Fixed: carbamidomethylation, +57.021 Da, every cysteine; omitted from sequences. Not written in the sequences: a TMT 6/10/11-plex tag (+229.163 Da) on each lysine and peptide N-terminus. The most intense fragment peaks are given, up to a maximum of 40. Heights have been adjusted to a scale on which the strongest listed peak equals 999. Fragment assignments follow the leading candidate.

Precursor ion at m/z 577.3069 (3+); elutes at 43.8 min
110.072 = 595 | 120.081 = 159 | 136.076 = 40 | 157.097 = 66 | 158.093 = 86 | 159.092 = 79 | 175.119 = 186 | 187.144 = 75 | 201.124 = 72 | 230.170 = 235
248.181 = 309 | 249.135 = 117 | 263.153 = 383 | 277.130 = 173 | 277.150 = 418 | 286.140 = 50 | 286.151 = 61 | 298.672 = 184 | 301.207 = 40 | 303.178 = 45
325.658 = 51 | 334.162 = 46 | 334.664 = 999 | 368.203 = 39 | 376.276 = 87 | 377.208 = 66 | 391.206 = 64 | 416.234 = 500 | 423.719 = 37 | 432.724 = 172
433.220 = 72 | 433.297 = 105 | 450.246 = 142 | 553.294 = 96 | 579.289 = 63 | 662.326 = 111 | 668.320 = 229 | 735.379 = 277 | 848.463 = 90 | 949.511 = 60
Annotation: 175.119 (y1), 303.178 (y3), 450.246 (y4), 579.289 (y5), 735.379 (y7), 848.463 (y8), 949.511 (y9), 301.207 (b1), 416.234 (b2), 553.294 (b3), 277.150 (b3 2+), 668.320 (b4), 334.664 (b4 2+), 391.206 (b5 2+), 158.093 (y1-NH3), 286.151 (y3-NH3), 433.220 (y4-NH3), 325.658 (b4-H2O 2+), 432.724 (b6-H2O 2+), 157.097 (int. GV), 286.140 (int. GVE), 110.072 (Imm-H), 120.081 (Imm-F), 230.170 (cleaved tag)
ID: ADHDLTIGVEFGAR
Confidence: 99%
Mods: only the fixed ones
Chemical formula: C73[13C]4H121N20[15N]O24
Calculated monoisotopic mass: 1728.8998 Da
Precursor error: -0.5 ppm
Share of listed intensity explained: 71%
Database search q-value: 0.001
Protein: Putative Rab2 GTPase (rab2, Q9BHT6)

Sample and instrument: Sample organism: Plasmodium falciparum. Target deconvolution of the antimalarial compound SC83288 in live Plasmodium falciparum using isothermal dose-response mass spectrometry cellular thermal shift assay (ITDR-MS-CETSA). Cells were treated with a 10-point drug concentration range plus DMSO, heated at one of four temperatures (37, 50, 55, 60 °C), and the dose series was multiplexed by TMT labelling and split into 20 high-pH fractions per temperature. Recorded for this sample: run type: fraction series; material: live cells; treatment: SC83288 dose series and vehicle (DMSO); thermal challenge temperature: 37 °C; TMT channels: 10-point SC83288 concentration range and DMSO; fraction: 8. The sample was digested using trypsin. The measurements used Q Exactive as the mass spectrometer and HCD for fragmentation.